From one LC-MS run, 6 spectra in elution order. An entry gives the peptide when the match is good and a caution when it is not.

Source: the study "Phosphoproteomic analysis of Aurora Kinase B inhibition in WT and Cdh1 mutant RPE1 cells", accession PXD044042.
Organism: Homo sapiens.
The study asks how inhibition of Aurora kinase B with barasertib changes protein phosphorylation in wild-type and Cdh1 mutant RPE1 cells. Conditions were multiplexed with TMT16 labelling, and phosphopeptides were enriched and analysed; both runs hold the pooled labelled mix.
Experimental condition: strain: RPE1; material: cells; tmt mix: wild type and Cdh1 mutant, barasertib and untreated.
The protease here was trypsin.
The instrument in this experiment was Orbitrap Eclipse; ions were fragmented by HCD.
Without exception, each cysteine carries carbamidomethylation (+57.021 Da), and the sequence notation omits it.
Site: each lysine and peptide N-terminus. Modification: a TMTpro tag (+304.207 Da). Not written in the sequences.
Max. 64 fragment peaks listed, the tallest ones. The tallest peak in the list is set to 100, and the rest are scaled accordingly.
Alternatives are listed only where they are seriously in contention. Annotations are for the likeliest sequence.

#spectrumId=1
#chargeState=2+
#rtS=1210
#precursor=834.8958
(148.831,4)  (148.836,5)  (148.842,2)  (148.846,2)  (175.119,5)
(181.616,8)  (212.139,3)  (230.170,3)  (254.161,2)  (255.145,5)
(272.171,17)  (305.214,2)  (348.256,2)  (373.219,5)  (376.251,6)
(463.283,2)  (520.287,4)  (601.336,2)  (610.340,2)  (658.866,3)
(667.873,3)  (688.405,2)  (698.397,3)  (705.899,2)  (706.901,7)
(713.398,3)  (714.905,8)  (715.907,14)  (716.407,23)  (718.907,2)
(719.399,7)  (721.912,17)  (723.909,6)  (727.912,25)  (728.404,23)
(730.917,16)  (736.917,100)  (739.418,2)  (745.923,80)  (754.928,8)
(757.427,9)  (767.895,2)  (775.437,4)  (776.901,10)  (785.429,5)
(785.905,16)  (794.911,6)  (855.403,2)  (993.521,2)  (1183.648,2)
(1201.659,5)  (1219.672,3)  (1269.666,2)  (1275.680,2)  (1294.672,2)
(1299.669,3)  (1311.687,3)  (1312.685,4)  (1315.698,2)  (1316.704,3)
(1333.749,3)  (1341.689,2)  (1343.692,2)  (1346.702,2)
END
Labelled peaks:
y(1): 175.119
y(2)-H2O: 254.161
y(2)-NH3: 255.145
y(2): 272.171
tag ion: 305.214
a(1): 348.256
y(3): 373.219
b(1): 376.251
b(2): 463.283
y(4): 520.287
b(4)-H3PO4: 688.405
y(6)-H2O: 698.397
y(6): 716.407
y(7)-H3PO4: 785.429
precursor-H3PO4++: 785.905
b(5)-H3PO4: 855.403
Peptide matches:
1) ASS(+79.97)RS(+79.97)PVFTPR, probability 90%
2) AS(+79.97)SRS(+79.97)PVFTPR, probability 5%
Formula: C60[13C]7H112N18[15N]2O25P2
Precursor mass error: +0.7 ppm
Bond coverage: 7 of 10

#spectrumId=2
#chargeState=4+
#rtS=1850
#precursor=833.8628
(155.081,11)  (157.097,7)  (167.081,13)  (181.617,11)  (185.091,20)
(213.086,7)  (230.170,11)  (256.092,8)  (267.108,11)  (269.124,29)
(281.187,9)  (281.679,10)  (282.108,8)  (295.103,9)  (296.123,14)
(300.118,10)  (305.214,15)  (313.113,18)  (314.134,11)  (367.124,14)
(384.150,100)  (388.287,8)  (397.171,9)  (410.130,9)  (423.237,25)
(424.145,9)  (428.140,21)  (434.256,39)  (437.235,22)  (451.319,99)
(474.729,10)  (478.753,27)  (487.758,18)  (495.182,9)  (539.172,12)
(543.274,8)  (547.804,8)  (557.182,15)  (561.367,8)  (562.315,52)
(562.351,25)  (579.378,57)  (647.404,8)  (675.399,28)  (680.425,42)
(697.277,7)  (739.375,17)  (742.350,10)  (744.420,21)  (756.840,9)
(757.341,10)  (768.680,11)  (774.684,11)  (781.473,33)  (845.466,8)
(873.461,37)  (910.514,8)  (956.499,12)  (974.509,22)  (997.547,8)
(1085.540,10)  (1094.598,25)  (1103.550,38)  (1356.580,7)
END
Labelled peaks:
int(PG): 155.081
int(PS-CO): 157.097
int(PS-H2O): 167.081
int(PS): 185.091
int(DP): 213.086
int(PGN): 269.124
y(2)-NH3++: 281.679
int(DPS-H2O): 282.108
int(PSE-H2O): 296.123
int(DPS): 300.118
tag ion: 305.214
int(PSE): 314.134
int(PGND): 384.150
int(LS(+79.97)E): 410.130
b(1): 434.256
y(1): 451.319
y(7)++: 547.804
y(2)-H2O: 561.367
b(2): 562.315
y(2)-NH3: 562.351
y(2): 579.378
a(3): 647.404
b(3): 675.399
y(3): 680.425
y(11)++: 739.375
b(4)-H3PO4: 744.420
y(4): 781.473
b(5)-H3PO4: 873.461
y(5): 910.514
b(6)-H3PO4: 974.509
y(6): 997.547
y(7): 1094.598
b(7)-H3PO4: 1103.550
Peptide matches:
1) EQLS(+79.97)ETEGS(+79.97)GEDEPGNDPSETTQK, probability 98%
Formula: C117[13C]14H210N30[15N]4O62P2
Precursor mass error: +2.1 ppm
Bond coverage: 11 of 23

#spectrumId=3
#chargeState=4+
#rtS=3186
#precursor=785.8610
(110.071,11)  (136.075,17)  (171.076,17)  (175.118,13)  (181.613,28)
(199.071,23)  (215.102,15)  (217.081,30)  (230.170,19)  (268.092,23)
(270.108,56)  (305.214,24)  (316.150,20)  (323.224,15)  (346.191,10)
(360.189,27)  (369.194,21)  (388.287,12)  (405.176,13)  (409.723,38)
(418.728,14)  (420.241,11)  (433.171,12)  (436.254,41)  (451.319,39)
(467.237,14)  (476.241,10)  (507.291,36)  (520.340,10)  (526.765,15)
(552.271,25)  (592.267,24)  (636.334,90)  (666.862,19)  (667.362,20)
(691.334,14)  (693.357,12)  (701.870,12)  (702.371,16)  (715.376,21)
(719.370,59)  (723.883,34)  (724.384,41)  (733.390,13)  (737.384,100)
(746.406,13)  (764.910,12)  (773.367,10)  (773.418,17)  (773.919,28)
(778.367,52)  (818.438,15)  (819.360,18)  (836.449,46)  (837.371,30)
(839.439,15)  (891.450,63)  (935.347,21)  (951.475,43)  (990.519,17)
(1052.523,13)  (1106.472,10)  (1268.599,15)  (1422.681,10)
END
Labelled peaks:
tag ion: 305.214
int(TVD): 316.150
b(1): 436.254
y(1): 451.319
b(2): 507.291
y(2)-H3PO4: 520.340
b(3): 636.334
b(4)-H2O: 719.370
b(4): 737.384
b(5)-H2O: 818.438
b(5): 836.449
b(6): 951.475
b(7): 1052.523
b(9): 1268.599
Peptide matches:
1) MAETVDTSEMVNGATEQRTS(+79.97)S(+79.97)K, probability 30%
2) MAETVDTSEMVNGAT(+79.97)EQRTSS(+79.97)K, probability 25%
3) MAETVDTSEMVNGATEQRT(+79.97)SS(+79.97)K, probability 20%

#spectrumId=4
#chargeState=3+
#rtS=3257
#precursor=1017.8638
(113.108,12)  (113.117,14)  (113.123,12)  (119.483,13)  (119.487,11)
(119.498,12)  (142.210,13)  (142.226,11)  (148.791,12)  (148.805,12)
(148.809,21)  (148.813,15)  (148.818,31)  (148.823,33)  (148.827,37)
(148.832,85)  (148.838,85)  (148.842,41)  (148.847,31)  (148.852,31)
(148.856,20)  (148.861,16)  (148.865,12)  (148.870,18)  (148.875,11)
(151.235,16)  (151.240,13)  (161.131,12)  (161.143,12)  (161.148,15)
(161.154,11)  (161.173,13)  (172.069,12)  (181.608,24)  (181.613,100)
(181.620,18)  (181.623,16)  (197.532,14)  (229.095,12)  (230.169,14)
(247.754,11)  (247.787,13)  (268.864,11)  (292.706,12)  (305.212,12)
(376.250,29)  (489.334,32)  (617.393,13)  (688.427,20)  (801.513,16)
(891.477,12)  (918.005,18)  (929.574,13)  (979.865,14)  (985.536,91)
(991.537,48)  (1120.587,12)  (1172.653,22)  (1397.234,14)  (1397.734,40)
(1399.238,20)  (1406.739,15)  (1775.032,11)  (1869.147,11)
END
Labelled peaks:
tag ion: 305.212
b(1): 376.250
b(2): 489.334
b(3): 617.393
b(4): 688.427
b(5): 801.513
y(14)-H3PO4++: 891.477
b(6): 929.574
y(8): 1120.587
b(8): 1172.653
Peptide matches:
1) ALQALQNEPIPERS(+79.97)PQNGESGK, probability 75%
2) ALQALQNEPIPERSPQNGES(+79.97)GK, probability 10%

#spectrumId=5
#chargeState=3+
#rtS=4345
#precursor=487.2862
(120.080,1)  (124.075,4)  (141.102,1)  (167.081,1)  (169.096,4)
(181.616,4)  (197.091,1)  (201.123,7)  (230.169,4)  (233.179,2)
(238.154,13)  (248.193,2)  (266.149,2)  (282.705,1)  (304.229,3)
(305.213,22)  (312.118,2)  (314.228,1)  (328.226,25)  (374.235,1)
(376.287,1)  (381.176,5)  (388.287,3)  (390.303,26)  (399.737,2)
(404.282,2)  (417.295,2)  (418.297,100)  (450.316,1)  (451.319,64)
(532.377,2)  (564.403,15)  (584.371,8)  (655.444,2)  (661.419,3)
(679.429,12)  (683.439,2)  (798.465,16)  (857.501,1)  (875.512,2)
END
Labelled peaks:
y(2)++: 282.705
tag ion: 305.213
a(1): 390.303
b(1): 418.297
y(1): 451.319
y(2): 564.403
b(3)-H3PO4: 584.371
y(3)-H2O: 661.419
y(3): 679.429
b(4)-H3PO4: 683.439
b(5)-H3PO4: 798.465
Peptide matches:
1) LPS(+79.97)VDLK, probability 99%
Formula: C51[13C]14H113N10[15N]4O20P
Precursor mass error: +1.6 ppm
Bond coverage: 4 of 6

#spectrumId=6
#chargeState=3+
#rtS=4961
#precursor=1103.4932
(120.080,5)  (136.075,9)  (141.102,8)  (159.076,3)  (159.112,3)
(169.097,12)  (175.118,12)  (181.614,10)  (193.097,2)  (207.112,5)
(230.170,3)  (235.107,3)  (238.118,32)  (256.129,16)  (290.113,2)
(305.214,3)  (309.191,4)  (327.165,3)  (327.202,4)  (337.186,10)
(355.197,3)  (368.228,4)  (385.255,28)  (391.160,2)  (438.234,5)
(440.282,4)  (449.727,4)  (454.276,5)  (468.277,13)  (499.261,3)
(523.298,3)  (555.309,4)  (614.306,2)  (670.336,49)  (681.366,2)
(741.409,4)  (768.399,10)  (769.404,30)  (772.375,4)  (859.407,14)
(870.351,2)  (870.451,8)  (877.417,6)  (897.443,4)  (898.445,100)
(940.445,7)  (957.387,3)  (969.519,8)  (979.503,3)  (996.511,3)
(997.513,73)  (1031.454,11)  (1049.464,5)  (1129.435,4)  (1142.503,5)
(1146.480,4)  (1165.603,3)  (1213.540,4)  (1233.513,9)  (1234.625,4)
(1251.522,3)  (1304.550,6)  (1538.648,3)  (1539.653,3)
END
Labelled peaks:
imm F: 120.080
imm Y: 136.075
int(PA-CO): 141.102
int(AS): 159.076
int(PA): 169.097
y(1): 175.118
int(SF-CO): 207.112
int(SF): 235.107
int(PAS-H2O): 238.118
int(PAS): 256.129
tag ion: 305.214
int(VPAS): 355.197
y(3)-NH3: 368.228
y(3): 385.255
a(1): 440.282
y(4)-H3PO4: 454.276
b(1): 468.277
b(2): 555.309
y(5)-H3PO4: 614.306
b(3): 670.336
a(4): 741.409
b(4): 769.404
y(7)-H3PO4: 772.375
y(8)-H3PO4: 859.407
y(7): 870.351
a(5): 870.451
b(5): 898.445
y(8): 957.387
a(6): 969.519
b(6)-H2O: 979.503
b(6): 997.513
y(10)-H3PO4: 1031.454
y(10): 1129.435
y(11)-H3PO4: 1146.480
b(8): 1165.603
y(12)-H3PO4: 1233.513
b(9)-H2O: 1234.625
y(13)-H3PO4: 1304.550
y(15)-H3PO4: 1538.648
y(15)-H3PO4 M+1: 1539.653
Peptide matches:
1) YSDVEVPASVTGYSFASDGDSGTCS(+79.97)PLR, probability 99%
Formula: C132[13C]7H212N33[15N]2O54PS
Precursor mass error: +0.8 ppm
Bond coverage: 12 of 27